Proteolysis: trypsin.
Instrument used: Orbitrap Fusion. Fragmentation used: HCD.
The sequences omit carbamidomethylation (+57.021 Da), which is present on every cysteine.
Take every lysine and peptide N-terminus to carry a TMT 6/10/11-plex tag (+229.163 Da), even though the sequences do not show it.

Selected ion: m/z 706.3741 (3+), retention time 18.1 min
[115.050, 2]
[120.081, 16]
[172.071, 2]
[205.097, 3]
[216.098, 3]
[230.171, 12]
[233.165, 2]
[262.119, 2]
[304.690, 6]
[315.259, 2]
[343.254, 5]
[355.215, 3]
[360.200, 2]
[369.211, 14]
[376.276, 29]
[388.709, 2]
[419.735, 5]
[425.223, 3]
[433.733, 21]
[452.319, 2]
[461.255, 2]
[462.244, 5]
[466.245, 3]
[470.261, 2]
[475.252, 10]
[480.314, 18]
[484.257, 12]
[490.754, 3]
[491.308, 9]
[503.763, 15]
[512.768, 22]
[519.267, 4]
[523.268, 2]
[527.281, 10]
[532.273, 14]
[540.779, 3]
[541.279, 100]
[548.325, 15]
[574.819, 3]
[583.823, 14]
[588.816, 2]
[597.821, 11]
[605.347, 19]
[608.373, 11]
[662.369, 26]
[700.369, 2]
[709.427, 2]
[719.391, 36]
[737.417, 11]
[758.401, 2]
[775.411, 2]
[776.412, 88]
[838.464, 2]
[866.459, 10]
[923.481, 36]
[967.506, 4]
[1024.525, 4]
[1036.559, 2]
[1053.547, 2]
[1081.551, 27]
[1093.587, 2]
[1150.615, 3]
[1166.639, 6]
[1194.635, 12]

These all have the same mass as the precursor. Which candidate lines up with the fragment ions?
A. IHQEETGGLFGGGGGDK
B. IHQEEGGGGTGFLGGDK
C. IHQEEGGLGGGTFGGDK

(A)

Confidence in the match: high
Annotation: y1 376.28, y2 491.31, y3 548.33, y4 605.35, y5 662.37, y6 719.39, y6^2 360.20, y7 776.41, y7^2 388.71, y8 923.48, y8^2 462.24, y9 1036.56, y10 1093.59, y11 1150.62, b1 343.25, b2 480.31, b3 608.37, b3^2 304.69, b4 737.42, b4^2 369.21, b5 866.46, b5^2 433.73, b6 967.51, b6^2 484.26, b7 1024.53, b7^2 512.77, b8 1081.55, b8^2 541.28, b9 1194.64, b9^2 597.82, y7-H2O 758.40, b5-NH3^2 425.22, b6-H2O^2 475.25, b7-H2O^2 503.76, b8-H2O^2 532.27, b9-H2O^2 588.82, a1 315.26, a2 452.32, a5 838.46, a9 1166.64, precursor-H2O^3 700.37, int(GG) 115.05, int(GGG) 172.07, int(FG) 205.10, int(TGG) 216.10, int(FGG) 262.12, imm. F 120.08, tag ion 230.17